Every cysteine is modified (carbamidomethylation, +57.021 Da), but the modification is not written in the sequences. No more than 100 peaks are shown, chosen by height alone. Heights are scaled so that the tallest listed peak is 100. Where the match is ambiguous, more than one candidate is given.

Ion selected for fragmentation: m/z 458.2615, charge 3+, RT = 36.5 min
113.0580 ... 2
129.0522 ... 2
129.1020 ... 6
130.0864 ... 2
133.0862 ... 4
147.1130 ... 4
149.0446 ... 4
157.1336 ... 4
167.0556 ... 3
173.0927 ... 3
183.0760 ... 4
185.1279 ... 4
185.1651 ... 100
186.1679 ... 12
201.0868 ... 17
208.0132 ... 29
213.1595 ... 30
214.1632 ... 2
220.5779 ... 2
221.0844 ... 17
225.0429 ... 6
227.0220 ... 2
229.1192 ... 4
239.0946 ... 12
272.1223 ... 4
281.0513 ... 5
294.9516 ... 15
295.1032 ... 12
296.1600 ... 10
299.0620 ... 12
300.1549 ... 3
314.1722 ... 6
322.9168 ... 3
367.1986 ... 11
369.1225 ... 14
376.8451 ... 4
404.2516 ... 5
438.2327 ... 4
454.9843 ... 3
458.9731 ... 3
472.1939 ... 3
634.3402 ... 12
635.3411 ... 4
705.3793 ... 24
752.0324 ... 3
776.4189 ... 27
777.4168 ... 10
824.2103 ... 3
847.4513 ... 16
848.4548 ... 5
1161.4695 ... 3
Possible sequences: {"LVEALAAATEKQ(+0.98)K": "99%"}
Precursor mass error: +1.3 ppm | Explained intensity: 63% | Source protein: Tudor-interacting repair regulator protein (NUDT16L1, Q9BRJ7) | Location: 188-200 | Species: Homo sapiens
Fragment ions:
* 185.1651 = a2+
* 213.1595 = b2+
* 776.4189 = y7+
* 705.3793 = y6+
* 201.0868 = int. EA
* 847.4513 = y8+
* 186.1679 = a2+ iso1
* 634.3402 = y5+
* 777.4168 = y7+ iso1
* 296.1600 = int. EAL-H2O
* 314.1722 = int. EAL
* 129.1020 = y1-H2O+
* 848.4548 = y8+ iso1
* 404.2516 = y3+
* 635.3411 = y5+ iso1
* 147.1130 = y1+
* 185.1279 = int. AL
* 229.1192 = int. VE
* 157.1336 = int. AL-CO
* 183.0760 = int. EA-H2O
* 300.1549 = int. VEA
* 173.0927 = int. AT
* 214.1632 = b2+ iso1
* 130.0864 = y1-NH3+

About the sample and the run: The biological source of the sample is Homo sapiens. Enzyme: trypsin. Ions fragmented via HCD.